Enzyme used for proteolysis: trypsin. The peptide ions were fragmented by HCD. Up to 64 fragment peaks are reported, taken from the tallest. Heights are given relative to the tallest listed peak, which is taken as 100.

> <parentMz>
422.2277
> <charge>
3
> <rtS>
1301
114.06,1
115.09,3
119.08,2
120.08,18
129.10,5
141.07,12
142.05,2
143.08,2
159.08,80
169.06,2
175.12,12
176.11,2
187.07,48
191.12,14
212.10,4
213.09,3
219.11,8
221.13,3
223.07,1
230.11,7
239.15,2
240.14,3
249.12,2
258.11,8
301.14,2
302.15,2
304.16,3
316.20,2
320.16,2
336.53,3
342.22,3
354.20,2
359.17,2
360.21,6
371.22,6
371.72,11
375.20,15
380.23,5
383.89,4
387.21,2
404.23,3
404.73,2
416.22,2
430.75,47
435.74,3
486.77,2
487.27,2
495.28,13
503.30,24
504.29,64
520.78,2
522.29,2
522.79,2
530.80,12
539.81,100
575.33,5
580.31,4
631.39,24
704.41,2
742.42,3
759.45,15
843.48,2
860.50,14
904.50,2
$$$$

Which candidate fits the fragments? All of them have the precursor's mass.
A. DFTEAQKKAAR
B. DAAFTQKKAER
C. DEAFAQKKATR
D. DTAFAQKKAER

Which one? B, DAAFTQKKAER. Series b and y, matched ions: 2 for A, 15 for B, 2 for C and 9 for D.

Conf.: 99%
Interpreted peaks: y1 at 175.12, y2 at 304.16, y3 at 375.20, y4 at 503.30, y5 at 631.39, y5^2+ at 316.20, y6 at 759.45, y6^2+ at 380.23, y7 at 860.50, y7^2+ at 430.75, y8^2+ at 504.29, y8^3+ at 336.53, y9^2+ at 539.81, y9^3+ at 360.21, y10^2+ at 575.33, y10^3+ at 383.89, b2 at 187.07, b3 at 258.11, y6-17 at 742.42, y6-18^2+ at 371.22, y6-17^2+ at 371.72, y7-17 at 843.48, y8-18^2+ at 495.28, y9-18^2+ at 530.80, b2-18 at 169.06, a2 at 159.08, a3 at 230.11, parent-18^3+ at 416.22, AA-28 internal at 115.09, AA internal at 143.08, AF-28 internal at 191.12, AF internal at 219.11, FT-28 internal at 221.13, FT internal at 249.12, AFT-18 internal at 302.15, AFT internal at 320.16, Imm-F at 120.08